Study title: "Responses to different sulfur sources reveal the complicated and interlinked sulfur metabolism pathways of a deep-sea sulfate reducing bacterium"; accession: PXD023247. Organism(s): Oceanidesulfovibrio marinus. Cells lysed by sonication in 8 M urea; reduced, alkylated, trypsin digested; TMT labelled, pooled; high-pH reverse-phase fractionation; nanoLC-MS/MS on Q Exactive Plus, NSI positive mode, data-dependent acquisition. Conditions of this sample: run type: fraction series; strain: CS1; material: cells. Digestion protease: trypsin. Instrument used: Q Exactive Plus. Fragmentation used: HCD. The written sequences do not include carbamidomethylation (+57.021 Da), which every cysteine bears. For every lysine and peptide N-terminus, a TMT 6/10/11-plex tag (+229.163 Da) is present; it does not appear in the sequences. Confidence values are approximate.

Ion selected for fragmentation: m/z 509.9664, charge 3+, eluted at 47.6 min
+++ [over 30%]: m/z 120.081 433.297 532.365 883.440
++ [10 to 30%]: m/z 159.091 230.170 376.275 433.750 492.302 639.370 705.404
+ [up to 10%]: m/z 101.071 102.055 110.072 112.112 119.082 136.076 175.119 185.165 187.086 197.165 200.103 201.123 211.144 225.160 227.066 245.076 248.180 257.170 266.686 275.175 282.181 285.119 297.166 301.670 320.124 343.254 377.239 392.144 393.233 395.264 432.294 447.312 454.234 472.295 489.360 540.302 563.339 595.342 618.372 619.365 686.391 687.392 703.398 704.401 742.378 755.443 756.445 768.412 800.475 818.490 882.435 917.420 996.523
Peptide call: YVFEDIVGK
Certainty: secure
Modified residues: only the fixed ones; Molecular formula: C67[13C]8H116N12[15N]2O19; Monoisotopic mass: 1526.8750 Da; Precursor mass error: +1.5 ppm; Protein: Fis family transcriptional regulator (DQK91_17260, A0A6P1ZC21); Residues: 132-140; Species: Oceanidesulfovibrio marinus; Measured neutral mass: 1526.877 Da; Stretches of unproven order: none
Fragment ions:
  102.06 Imm-E
  120.08 Imm-F
  136.08 Imm-Y
  227.07 int ED-18
  230.17 cleaved tag
  245.08 int ED
  266.69 y3(2+)
  376.28 y1
  392.14 int FED
  393.23 b1
  433.30 y2
  492.30 b2
  532.37 y3
  639.37 b3
  768.41 b4
  883.44 b5
  996.52 b6